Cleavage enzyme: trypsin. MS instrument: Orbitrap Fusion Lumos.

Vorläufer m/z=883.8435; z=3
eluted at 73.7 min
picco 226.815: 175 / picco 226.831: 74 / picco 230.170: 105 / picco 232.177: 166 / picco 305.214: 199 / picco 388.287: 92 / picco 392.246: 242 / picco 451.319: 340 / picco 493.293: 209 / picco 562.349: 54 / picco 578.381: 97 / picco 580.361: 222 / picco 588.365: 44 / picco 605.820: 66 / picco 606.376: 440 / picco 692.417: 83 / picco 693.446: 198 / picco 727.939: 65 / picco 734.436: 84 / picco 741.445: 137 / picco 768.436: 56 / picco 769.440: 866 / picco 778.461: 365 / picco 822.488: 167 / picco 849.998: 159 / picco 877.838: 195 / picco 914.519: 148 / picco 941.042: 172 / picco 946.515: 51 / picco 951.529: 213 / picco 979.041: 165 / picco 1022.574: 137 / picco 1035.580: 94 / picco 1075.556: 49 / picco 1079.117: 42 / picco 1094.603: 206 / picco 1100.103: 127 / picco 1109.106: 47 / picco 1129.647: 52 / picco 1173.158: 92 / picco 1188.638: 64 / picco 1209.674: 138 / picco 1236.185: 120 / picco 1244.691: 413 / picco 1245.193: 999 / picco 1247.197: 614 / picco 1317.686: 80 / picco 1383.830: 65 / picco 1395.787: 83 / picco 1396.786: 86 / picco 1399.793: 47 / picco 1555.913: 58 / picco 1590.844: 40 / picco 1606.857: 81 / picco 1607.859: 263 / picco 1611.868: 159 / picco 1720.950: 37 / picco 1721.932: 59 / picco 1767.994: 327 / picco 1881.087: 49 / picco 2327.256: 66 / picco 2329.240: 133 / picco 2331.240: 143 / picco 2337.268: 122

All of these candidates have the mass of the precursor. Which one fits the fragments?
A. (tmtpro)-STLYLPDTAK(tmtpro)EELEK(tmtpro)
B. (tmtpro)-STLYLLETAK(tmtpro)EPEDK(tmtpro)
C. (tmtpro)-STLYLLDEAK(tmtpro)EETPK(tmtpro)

A
Matches among the b and y ions: 26 for A, 12 for B and 13 for C.

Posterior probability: 99%
Fragment ions:
451.319 → y1+
580.361 → y2+
693.446 → y3+
822.488 → y4+
951.529 → y5+
1383.830 → y6+
692.417 → y6++
727.939 → y7++
1555.913 → y8+
778.461 → y8++
1767.994 → y10+
1881.087 → y11+
941.042 → y11++
1022.574 → y12++
1079.117 → y13++
1129.647 → y14++
392.246 → b1+
493.293 → b2+
606.376 → b3+
769.440 → b4+
1094.603 → b7+
849.998 → b10++
914.519 → b11++
979.041 → b12++
1035.580 → b13++
1100.103 → b14++
562.349 → y2-H2O+
588.365 → b3-H2O+
578.381 → a3+
741.445 → a4+
877.838 → precursor-H2O+++
734.436 → internal-TAK(tmtpro)E
946.515 → internal-PDTAK(tmtpro)E
305.214 → tag ion